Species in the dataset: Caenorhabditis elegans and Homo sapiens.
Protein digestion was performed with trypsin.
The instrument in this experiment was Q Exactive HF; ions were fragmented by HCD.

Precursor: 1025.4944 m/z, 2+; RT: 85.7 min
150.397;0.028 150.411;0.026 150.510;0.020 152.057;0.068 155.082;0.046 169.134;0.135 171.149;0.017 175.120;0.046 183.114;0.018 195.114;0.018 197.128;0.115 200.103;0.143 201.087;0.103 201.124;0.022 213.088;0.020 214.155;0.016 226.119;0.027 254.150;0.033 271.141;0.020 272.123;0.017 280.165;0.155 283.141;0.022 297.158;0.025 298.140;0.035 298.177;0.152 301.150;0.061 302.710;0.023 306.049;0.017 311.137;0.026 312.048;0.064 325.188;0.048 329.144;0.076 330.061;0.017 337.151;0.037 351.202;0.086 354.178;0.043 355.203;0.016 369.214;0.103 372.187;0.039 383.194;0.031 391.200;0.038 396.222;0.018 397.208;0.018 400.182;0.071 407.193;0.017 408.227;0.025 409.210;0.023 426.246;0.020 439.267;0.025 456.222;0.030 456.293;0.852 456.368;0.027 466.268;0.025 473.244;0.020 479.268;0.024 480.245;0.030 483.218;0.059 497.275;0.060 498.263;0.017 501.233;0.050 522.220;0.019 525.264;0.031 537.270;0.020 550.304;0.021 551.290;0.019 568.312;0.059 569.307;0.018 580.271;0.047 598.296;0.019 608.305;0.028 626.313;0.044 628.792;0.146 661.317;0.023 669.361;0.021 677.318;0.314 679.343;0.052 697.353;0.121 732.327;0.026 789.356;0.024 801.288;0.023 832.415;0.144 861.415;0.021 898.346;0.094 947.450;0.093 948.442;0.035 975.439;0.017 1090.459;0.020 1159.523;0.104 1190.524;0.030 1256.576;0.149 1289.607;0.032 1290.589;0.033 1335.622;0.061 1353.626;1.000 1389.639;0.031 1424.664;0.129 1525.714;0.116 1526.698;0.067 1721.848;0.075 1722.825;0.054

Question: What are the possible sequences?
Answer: GAAEPVTAPPPDDSSSDPLAR
Chance of being right: 0.99

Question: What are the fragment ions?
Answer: 175.120 y1 | 456.293 y4 | 832.415 y8 | 947.450 y9 | 1159.523 y11 | 580.271 y11++ | 1256.576 y12 | 628.792 y12++ | 1353.626 y13 | 677.318 y13++ | 1424.664 y14 | 1525.714 y15 | 1721.848 y17 | 861.415 y17++ | 200.103 b3 | 329.144 b4 | 525.264 b6 | 626.313 b7 | 697.353 b8 | 439.267 y4-NH3 | 1335.622 y13-H2O | 311.137 b4-H2O | 608.305 b7-H2O | 679.343 b8-H2O | 301.150 a4 | 497.275 a6 | 669.361 a8 | 169.134 int PV-CO | 183.114 int VT-H2O | 195.114 int PP | 197.128 int PV | 201.087 int AE | 201.124 int VT | 213.088 int PD | 272.123 int AAE | 280.165 int PVT-H2O | 298.140 int AEP | 298.177 int PVT | 369.214 int PVTA | 397.208 int AEPV | 407.193 int PPPD | 466.268 int PVTAP | 522.220 int PPPDD

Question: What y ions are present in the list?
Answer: y1, y4, y8, y9, y11, y12, y13, y14, y15 and y17.

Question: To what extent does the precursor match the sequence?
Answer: The calculated m/z equals 1025.4898; accordingly, the error equals +4.5 ppm.

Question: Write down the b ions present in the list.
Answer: b3, b4, b6, b7 and b8.

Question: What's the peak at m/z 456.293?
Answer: The ion at m/z 456.293 is y4, corresponding to the last 4 residues (PLAR), charge 1+.